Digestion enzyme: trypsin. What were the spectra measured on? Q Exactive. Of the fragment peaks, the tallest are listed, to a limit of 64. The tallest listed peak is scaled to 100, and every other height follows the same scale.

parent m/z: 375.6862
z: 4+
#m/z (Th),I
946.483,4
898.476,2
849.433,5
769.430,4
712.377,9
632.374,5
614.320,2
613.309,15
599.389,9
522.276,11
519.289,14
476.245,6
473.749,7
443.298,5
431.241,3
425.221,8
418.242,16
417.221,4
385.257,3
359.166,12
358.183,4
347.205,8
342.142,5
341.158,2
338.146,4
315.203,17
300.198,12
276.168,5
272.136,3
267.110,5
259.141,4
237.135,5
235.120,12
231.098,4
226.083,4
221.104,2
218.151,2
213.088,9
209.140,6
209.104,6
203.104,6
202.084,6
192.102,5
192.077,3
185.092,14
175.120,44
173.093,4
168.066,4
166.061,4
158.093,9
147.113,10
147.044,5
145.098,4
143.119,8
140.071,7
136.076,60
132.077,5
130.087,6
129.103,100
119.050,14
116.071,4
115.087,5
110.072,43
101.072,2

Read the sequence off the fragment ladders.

The uncharged mass of the precursor at m/z 375.6862 (4+) is 1498.716 Da.

Take water plus a proton (19.018) as the start and read the y series from the C-terminus:
y1 175.120: +156.102 = R
y2 276.168: +101.048 = T
y3 347.205: +71.037 = A
y4 418.242: +71.037 = A
y5 519.289: +101.047 = T
y6 632.374: +113.085 = L/I
y7 769.430: +137.056 = H
y8 898.476: +129.046 = E
Taking the last y ion from MH+ leaves 601.25 = an unread stretch

Putting the steps together: [gap 601.25]EHLTAATR. This is not a full sequence. Each L may be isoleucine.

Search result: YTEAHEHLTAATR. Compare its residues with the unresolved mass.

YTEAH accounts for the 601.25 gap (calc. 601.250).
Whole peptide: calculated 1498.716 Da, measured 1498.716.

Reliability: confident, 99%
Marked peaks: 110.072: H immonium; 136.076: Y immonium; 158.093: y1-NH3; 175.120: y1; 259.141: y2-NH3; 276.168: y2; 338.146: int. EAH; 347.205: y3; 418.242: y4; 519.289: y5; 632.374: y6; 769.430: y7; 898.476: y8